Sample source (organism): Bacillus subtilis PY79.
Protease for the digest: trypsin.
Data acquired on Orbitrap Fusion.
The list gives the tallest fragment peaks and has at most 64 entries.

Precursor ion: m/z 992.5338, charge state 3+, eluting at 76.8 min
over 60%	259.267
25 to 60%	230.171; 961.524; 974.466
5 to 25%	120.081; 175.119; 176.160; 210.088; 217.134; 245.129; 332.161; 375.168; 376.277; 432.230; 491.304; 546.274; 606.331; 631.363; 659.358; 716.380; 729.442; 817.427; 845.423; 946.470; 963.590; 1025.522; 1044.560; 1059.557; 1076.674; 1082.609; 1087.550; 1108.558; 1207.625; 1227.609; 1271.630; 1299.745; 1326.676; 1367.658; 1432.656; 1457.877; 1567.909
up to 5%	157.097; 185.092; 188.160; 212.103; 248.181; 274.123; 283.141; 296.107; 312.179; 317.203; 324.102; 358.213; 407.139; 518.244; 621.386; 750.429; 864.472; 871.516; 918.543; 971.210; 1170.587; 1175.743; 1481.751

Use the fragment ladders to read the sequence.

Precursor: m/z 992.5338; charge: 3+; neutral mass: 2974.580 Da.

y-ion ladder, read starting at the C-terminus, from H2O plus a proton (19.018):
y1 376.277: +357.259 = K(+229.16)
y2 491.304: +115.027 = D
y3 606.331: +115.027 = D
y4 963.590: +357.259 = K(+229.16)
y5 1076.674: +113.084 = L/I
y6 1175.743: +99.069 = V
y? 1457.877: +282.134 = a stretch of undetermined residues
Subtract the last y ion from the whole peptide (MH+): 1517.71 = a stretch of undetermined residues

Stepping through the b ions from the N-terminus, beginning from a proton (1.007):
b1 317.203: +316.196 = S with the terminal +229.16
b2 432.230: +115.027 = D
b3 546.274: +114.044 = N
b4 659.358: +113.084 = L/I
b5 716.380: +57.022 = G
b6 845.423: +129.043 = E
b7 974.466: +129.043 = E
b8 1087.550: +113.084 = L/I

Given the precursor mass, the b ion at 1087.550 and the y ion at 1457.877 break bonds that are 431.17 apart: a stretch of undetermined residues

These steps get as far as [TMT6plex]-SDNLGEEL(431.17 Da)(282.134 Da)VLK[TMT6plex]DDK[TMT6plex], leaving the gaps open. Mass does not tell L from I, so L stands for either.

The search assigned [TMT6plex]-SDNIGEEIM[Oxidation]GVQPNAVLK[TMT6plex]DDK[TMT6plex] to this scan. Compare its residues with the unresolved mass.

Gap 431.17 -> M[Oxidation]GVQ (431.184)
Gap 282.134 -> PNA (282.133)
Peptide mass: 2974.589 Da (calculated).

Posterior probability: 99%
Assigned peaks: 376.277 is y1 +K[TMT6plex], 491.304 is y2 +D, 606.331 is y3 +D, 963.590 is y4 +K[TMT6plex], 1076.674 is y5 +L, 1175.743 is y6 +V, 1457.877 is y9 +PNA, 729.442 is y9(2+), 871.516 is y12(2+) +GVQ, 317.203 is b1 +[TMT6plex]-S, 432.230 is b2 +D, 546.274 is b3 +N, 659.358 is b4 +I, 716.380 is b5 +G, 845.423 is b6 +E, 974.466 is b7 +E, 1087.550 is b8 +I, 1170.587 is b9-CH4SO, 1227.609 is b10-CH4SO, 1326.676 is b11-CH4SO, 631.363 is a4, 817.427 is a6, 946.470 is a7, 1059.557 is a8, 971.210 is parent-CH4SO(3+), 283.141 is int PNA, 230.171 is cleaved tag